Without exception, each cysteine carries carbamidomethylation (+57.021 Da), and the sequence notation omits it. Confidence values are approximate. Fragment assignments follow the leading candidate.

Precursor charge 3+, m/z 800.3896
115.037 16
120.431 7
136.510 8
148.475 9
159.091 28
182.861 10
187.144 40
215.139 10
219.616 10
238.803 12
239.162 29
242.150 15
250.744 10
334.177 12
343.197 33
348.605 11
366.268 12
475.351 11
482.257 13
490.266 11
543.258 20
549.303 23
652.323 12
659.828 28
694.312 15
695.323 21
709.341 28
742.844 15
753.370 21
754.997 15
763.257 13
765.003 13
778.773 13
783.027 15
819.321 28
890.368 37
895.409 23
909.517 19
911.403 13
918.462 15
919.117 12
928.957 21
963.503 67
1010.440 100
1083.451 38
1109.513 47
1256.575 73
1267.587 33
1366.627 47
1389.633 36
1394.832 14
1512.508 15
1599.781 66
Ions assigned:
  159.091 immonium W
  242.150 y2
  543.258 b5
  695.323 y13++
  890.368 y8
  928.957 y18++
  1389.633 y13
ID: DVAWAPSIGLPTSTIASCSQDGR[Label:13C(6)15N(4)] (60%)
Measured neutral mass: 2398.147 Da

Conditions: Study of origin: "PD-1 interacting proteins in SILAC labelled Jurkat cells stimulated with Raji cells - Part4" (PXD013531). The biological material was derived from Homo sapiens. Sample conditions: strain: Jurkat T cells with heavy-labelled Raji B cells; material: PD-1-OST affinity-purified complexes from cell lysate; extract: Strep-Tactin affinity purification. Peptides were generated by digestion with trypsin. For these measurements the instrument was Orbitrap Fusion Lumos. Note that fragments of known charge are reported as if singly charged.